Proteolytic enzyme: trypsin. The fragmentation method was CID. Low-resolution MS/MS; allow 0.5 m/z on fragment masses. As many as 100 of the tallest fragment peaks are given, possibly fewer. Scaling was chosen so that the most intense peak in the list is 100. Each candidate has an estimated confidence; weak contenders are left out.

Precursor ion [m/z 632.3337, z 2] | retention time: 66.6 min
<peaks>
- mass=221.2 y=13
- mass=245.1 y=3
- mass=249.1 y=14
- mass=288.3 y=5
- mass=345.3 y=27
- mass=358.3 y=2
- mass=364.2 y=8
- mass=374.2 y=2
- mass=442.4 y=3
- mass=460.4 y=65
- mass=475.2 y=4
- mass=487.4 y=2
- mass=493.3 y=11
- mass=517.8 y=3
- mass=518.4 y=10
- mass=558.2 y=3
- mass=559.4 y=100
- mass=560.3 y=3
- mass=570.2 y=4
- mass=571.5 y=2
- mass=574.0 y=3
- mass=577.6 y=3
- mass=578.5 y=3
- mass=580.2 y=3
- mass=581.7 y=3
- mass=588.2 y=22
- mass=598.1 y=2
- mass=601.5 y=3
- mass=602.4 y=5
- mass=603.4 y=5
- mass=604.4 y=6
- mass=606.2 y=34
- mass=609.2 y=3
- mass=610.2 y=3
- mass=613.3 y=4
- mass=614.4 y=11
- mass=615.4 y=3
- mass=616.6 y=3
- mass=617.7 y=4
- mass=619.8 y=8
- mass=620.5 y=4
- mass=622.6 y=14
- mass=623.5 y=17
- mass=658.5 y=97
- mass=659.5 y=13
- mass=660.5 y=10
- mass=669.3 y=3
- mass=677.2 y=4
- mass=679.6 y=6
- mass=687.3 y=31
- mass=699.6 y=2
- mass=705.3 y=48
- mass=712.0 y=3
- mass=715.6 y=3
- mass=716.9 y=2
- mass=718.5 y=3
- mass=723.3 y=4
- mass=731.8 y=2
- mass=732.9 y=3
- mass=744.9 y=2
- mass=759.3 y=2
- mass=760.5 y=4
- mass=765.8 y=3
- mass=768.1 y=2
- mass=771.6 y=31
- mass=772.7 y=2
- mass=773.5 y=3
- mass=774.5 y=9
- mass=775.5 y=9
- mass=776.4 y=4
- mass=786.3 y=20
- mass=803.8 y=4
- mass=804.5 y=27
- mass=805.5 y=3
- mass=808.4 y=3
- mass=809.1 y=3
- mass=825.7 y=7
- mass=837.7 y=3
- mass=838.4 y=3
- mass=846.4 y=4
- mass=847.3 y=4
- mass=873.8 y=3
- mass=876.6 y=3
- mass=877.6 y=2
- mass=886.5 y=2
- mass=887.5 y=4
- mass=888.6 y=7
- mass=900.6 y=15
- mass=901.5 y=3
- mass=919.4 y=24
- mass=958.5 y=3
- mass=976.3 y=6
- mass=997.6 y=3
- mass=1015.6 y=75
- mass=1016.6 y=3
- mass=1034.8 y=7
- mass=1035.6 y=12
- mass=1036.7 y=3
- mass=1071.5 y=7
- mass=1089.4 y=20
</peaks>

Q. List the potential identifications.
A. TFDELVVDGLR
ID confidence: 0.99

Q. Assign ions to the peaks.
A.
y2 288.3
y3 345.3
y4 460.4
y5 559.4
y6 658.5
y7 771.6
y8 900.6
y9 1015.6
b2 249.1
b3 364.2
b4 493.3
b5 606.2
b6 705.3
b7 804.5
b8 919.4
y9-H2O 997.6
b4-H2O 475.2
b9-H2O 958.5
a2 221.2
p-H2O++ 623.5
y5 isotope 560.3
y6 isotope 659.5
y7 isotope 772.7
b7 isotope 805.5
y9 isotope 1016.6

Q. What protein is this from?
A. Uncharacterized protein (CGI_10012092, K1R5X9), residues 102 to 112 (not unique: other genes encoding it, 1).

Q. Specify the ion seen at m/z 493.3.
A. It is b4 at m/z 493.3: the first 4 residues (TFDE), charge 1+.

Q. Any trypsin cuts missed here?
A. None were missed.